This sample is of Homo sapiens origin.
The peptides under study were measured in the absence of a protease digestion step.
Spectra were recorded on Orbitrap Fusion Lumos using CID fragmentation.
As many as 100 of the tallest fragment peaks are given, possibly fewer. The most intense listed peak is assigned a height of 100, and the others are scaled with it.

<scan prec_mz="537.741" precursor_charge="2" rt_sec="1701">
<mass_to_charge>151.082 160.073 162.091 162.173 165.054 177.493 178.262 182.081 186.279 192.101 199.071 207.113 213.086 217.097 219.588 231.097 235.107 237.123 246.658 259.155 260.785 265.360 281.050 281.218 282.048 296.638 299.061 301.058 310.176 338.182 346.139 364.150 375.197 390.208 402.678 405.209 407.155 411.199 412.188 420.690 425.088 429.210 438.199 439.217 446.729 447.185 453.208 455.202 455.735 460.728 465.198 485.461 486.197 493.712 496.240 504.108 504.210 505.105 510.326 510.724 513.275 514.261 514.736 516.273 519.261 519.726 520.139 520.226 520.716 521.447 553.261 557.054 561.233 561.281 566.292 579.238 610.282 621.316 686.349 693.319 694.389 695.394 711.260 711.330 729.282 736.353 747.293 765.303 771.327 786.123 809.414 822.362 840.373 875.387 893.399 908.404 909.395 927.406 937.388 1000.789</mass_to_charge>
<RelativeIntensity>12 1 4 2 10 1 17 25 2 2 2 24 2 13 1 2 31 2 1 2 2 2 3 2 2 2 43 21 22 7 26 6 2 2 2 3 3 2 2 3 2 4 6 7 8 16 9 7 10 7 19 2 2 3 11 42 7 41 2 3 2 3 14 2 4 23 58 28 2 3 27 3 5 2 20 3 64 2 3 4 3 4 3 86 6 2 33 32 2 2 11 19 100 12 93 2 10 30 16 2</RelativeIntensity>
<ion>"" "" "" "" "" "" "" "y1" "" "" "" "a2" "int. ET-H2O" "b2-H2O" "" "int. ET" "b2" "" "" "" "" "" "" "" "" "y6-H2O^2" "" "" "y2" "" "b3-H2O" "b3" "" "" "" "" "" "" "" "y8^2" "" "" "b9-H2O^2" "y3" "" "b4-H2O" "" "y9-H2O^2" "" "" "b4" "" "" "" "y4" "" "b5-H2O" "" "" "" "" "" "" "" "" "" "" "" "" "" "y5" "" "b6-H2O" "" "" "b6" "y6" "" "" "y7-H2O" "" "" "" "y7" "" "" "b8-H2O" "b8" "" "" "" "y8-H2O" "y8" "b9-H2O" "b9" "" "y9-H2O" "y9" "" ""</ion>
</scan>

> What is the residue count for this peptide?
The peptide is 10 residues long.

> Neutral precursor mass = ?
Taking the proton mass 1.00728 off the m/z and then multiplying by 2 gives 1073.467 Da.

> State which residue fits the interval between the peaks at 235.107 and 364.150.
gap=129.043; residue=glutamate (E); residue mass=129.043

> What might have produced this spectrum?
FSETGGGEKY
ID confidence: 0.99

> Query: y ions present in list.
y1, y2, y3, y4, y5, y6, y7, y8 and y9.